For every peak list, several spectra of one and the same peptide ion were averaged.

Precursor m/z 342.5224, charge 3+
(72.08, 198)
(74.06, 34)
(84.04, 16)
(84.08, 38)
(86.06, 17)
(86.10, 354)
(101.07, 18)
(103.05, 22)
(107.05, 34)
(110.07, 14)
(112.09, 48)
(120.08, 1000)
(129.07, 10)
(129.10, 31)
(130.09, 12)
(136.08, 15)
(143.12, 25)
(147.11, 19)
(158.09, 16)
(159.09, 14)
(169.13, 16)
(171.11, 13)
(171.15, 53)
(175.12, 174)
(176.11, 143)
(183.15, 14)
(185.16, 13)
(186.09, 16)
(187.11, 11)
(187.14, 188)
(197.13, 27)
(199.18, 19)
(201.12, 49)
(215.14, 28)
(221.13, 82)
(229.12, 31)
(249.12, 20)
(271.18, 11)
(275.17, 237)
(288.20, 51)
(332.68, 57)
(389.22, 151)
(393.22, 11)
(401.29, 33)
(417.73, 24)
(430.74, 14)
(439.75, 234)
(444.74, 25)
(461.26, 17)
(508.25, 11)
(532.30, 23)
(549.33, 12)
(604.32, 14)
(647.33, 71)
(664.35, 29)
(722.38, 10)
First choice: FTIDAFRR [almost certain, 99%]
Calculated mass: 1024.5454 Da
Intensity explained: 75%
Protein: 3-isopropylmalate dehydratase small subunit (leuD, P30126)
Organism: Escherichia coli
Assignments:
(72.08, 198) (?)
(74.06, 34) (T immonium)
(84.04, 16) (?)
(84.08, 38) (?)
(86.06, 17) (?)
(86.10, 354) (L/I immonium)
(101.07, 18) (?)
(103.05, 22) (?)
(107.05, 34) (?)
(110.07, 14) (?)
(112.09, 48) (R-NH3 immonium)
(120.08, 1000) (F immonium)
(129.07, 10) (?)
(129.10, 31) (?)
(130.09, 12) (?)
(136.08, 15) (?)
(143.12, 25) (?)
(147.11, 19) (?)
(158.09, 16) (y1-NH3)
(159.09, 14) (?)
(169.13, 16) (?)
(171.11, 13) (?)
(171.15, 53) (?)
(175.12, 174) (y1)
(176.11, 143) (?)
(183.15, 14) (?)
(185.16, 13) (?)
(186.09, 16) (?)
(187.11, 11) (?)
(187.14, 188) (internal TI-CO)
(197.13, 27) (internal TI-H2O)
(199.18, 19) (?)
(201.12, 49) (internal ID-CO)
(215.14, 28) (internal TI)
(221.13, 82) (a2)
(229.12, 31) (internal ID)
(249.12, 20) (b2)
(271.18, 11) (?)
(275.17, 237) (y4^2)
(288.20, 51) (?)
(332.68, 57) (y5^2)
(389.22, 151) (y6^2)
(393.22, 11) (?)
(401.29, 33) (?)
(417.73, 24) (?)
(430.74, 14) (y7-H2O^2)
(439.75, 234) (y7^2)
(444.74, 25) (?)
(461.26, 17) (y3-NH3)
(508.25, 11) (?)
(532.30, 23) (y4-NH3)
(549.33, 12) (y4)
(604.32, 14) (?)
(647.33, 71) (y5-NH3)
(664.35, 29) (y5)
(722.38, 10) (?)

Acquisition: Taxon: Escherichia coli. Which fragmentation method? HCD.